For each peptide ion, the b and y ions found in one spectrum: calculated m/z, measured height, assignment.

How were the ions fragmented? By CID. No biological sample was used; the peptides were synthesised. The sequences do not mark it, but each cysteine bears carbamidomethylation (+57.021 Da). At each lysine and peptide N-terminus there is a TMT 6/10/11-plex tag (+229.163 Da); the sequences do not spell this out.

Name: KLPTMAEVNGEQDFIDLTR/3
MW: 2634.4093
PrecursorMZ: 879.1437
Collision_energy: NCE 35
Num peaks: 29
294.218 1 b1^2
350.760 4 b2^2
389.251 12 y3
449.810 9 b4^2
504.278 8 y4
515.330 17 b5^2
550.849 21 b6^2
587.428 6 b1
615.370 100 b7^2
617.362 5 y5
664.904 50 b8^2
700.512 9 b2
721.926 7 b9^2
750.436 10 b10^2
764.430 26 y6
814.958 3 b11^2
869.409 1 y15^2
898.613 2 b4
1007.516 9 y8
1010.035 5 b14^2
1025.001 2 y18^2
1029.653 3 b5
1066.577 6 b15^2
1100.690 4 b6
1136.558 6 y9
1193.580 45 y10
1229.733 9 b7
1231.156 5 b18^2
1328.801 8 b8

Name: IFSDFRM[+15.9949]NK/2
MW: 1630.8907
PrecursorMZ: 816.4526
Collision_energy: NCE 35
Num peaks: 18
343.254 9 b1
376.276 4 y1
470.765 16 y5^2
490.323 8 b2
571.797 2 b7^2
577.355 3 b3
628.818 3 b8^2
637.354 5 y3
645.329 3 y8^2
692.382 100 b4
793.455 4 y4
839.450 2 b5
940.524 51 y5
995.551 5 b6
1055.551 2 y6
1142.587 4 b7
1256.630 3 b8
1289.651 10 y8

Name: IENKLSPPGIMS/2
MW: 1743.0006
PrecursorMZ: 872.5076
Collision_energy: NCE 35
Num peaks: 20
343.254 3 b1
472.297 9 b2
504.249 6 y5
572.361 23 b6^2
586.340 2 b3
601.301 83 y6
620.887 4 b7^2
669.413 4 b8^2
688.333 7 y7
697.924 50 b9^2
754.466 100 b10^2
801.417 2 y8
819.986 86 b11^2
943.598 9 b4
1056.682 23 b5
1143.714 92 b6
1158.675 4 y9
1272.718 4 y10
1401.761 3 y11
1507.925 1 b10